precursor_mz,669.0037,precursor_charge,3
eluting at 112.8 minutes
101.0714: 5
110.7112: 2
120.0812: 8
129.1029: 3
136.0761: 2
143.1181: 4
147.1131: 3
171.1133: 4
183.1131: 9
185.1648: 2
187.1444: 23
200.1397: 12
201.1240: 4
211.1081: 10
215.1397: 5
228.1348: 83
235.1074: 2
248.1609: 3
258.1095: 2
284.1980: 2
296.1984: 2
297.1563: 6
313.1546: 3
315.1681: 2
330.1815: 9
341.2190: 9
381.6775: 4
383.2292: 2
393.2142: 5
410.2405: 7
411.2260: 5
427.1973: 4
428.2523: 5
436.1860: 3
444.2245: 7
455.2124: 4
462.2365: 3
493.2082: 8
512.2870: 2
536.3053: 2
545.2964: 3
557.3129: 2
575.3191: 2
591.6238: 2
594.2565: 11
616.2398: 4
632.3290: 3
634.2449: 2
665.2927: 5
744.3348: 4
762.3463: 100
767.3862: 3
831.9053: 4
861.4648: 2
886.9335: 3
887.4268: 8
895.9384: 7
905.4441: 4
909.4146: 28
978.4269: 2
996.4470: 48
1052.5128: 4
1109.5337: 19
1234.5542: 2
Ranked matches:
1. TLQELQELDKDDESLTK (0.90)
Modified residues: none | Monoisotopic mass: 2003.9899 Da | Precursor error: -0.3 ppm | Intensity explained: 12% | Cleavages seen: 5 of 16 | Order not shown by the fragments: T1-L2, L5-L15
Fragment annotation:
m/z 147.1131: y1
m/z 248.1609: y2
m/z 767.3862: y13++
m/z 831.9053: y14++
m/z 895.9384: y15++
m/z 215.1397: b2
m/z 129.1029: y1-H2O
m/z 886.9335: y15-H2O++
m/z 887.4268: y15-NH3++
m/z 455.2124: b4-NH3
m/z 187.1444: a2
m/z 101.0714: immonium Q

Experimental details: The sample: organism: Gallus gallus; fraction: high-pH fraction 7. Peptides were produced with trypsin as the protease. MS2 spectra: HCD, acquired on Q Exactive.